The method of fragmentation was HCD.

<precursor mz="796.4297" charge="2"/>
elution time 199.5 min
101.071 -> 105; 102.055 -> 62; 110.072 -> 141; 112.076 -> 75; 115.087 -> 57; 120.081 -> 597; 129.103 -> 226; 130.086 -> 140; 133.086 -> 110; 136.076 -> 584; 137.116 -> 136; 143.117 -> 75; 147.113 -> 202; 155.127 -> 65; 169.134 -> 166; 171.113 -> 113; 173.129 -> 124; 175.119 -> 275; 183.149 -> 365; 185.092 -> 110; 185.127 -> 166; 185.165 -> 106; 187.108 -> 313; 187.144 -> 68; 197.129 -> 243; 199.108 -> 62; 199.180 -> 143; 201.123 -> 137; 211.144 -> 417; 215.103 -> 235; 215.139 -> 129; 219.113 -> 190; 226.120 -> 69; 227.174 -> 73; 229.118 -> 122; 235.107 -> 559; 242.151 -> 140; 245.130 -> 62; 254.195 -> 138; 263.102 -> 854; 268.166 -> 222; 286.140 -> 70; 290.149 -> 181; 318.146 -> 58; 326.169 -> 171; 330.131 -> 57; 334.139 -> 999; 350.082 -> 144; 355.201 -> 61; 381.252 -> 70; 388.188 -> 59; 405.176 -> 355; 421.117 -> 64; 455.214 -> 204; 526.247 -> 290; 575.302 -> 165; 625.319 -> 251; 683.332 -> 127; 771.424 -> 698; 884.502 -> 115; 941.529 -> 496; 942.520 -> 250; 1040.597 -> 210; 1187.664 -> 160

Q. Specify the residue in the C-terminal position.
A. Lysine (K).

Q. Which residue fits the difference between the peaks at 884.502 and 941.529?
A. Here the gap is 57.027, a match for glycine (G) with its residue mass of 57.021.

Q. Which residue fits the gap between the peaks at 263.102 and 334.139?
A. Measured gap 71.037 versus residue mass 71.037: a match to alanine (A).

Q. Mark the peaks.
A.
mz,ion
147.113,y1
575.302,y5
771.424,y7
884.502,y8
941.529,y9
1040.597,y10
1187.664,y11
263.102,b2
334.139,b3
405.176,b4
129.103,y1-H2O
130.086,y1-NH3
235.107,a2
143.117,int. GL-CO
169.134,int. PV-CO
171.113,int. GL
183.149,int. LP-CO
197.129,int. PV
201.123,int. VE-CO
211.144,int. LP
219.113,int. FA
229.118,int. VE
268.166,int. GLP
290.149,int. FAA
326.169,int. PVE
330.131,int. EEA
455.214,int. PVEE
526.247,int. PVEEA
625.319,int. PVEEAV
102.055,imm E
120.081,imm F

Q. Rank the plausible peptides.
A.
1) DFAAFVGLPVEEAVK, 0.99

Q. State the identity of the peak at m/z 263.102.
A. You are looking at b2 at m/z 263.102, which corresponds to the first 2 residues (DF), charge 1+.

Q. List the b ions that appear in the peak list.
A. b2, b3 and b4.

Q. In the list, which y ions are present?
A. y1, y5, y7, y8, y9, y10 and y11.